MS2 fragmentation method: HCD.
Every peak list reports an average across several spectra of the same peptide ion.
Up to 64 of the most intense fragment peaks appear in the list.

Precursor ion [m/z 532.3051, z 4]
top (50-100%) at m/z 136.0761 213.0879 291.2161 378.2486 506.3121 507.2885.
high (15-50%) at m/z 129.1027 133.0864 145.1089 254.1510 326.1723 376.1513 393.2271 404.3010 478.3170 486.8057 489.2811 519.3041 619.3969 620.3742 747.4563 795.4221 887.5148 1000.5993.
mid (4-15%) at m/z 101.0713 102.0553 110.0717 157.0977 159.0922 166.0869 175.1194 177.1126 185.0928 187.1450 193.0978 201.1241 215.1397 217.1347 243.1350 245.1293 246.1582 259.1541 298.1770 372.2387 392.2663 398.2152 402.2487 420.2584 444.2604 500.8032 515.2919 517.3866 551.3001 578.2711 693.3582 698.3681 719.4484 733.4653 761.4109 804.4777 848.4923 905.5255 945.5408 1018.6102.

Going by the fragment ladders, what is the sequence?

Since the precursor at m/z 532.3051 has charge 4+, its neutral mass is 2125.191 Da.

Series: y; read from: C-terminus; start: water plus a proton (19.018):
y1 291.2161: +272.1983 = K(+144.10)
y2 378.2486: +87.0325 = S
y3 507.2885: +129.0399 = E
y4 620.3742: +113.0857 = L/I
y5 733.4653: +113.0911 = L/I
y6 848.4923: +115.0270 = D
y7 945.5408: +97.0485 = P
From the final y ion to the full peptide (MH+): 1180.66 = a gap (residues unknown)

From the N-terminus, the b series, with one proton (1.007) as its origin:
b1 246.1582: +245.1509 = T with the terminal +144.10
b2 393.2271: +147.0689 = F
b3 506.3121: +113.0850 = L/I
b4 619.3969: +113.0848 = L/I
b5 747.4563: +128.0594 = Q
b6 804.4777: +57.0214 = G
b7 905.5255: +101.0478 = T
b8 1018.6102: +113.0847 = L/I

The complement of y 945.5408 lies 163.05 from b 1018.6102: Y

Calculated mass 2125.191 Da; matched peptide (itraq4)-TFLLQGTLYPDIIESK(itraq4). The masses do not tell L from I, so that choice is not read from the ladders.

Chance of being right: 0.99
Explained peaks:
101.0713 immonium Q
102.0553 immonium E
136.0761 immonium Y
145.1089 whole tag
185.0928 PD-CO internal
187.1450 TL-CO internal
213.0879 PD internal
215.1397 TL internal
243.1350 IE internal
246.1582 b1
254.1510 y3++
291.2161 y1
326.1723 PDI internal
376.1513 YPD internal
378.2486 y2
393.2271 b2
478.3170 a3
489.2811 y3-H2O
506.3121 b3
507.2885 y3
619.3969 b4
620.3742 y4
733.4653 y5
747.4563 b5
804.4777 b6
848.4923 y6
887.5148 b7-H2O
905.5255 b7
945.5408 y7
1000.5993 b8-H2O
1018.6102 b8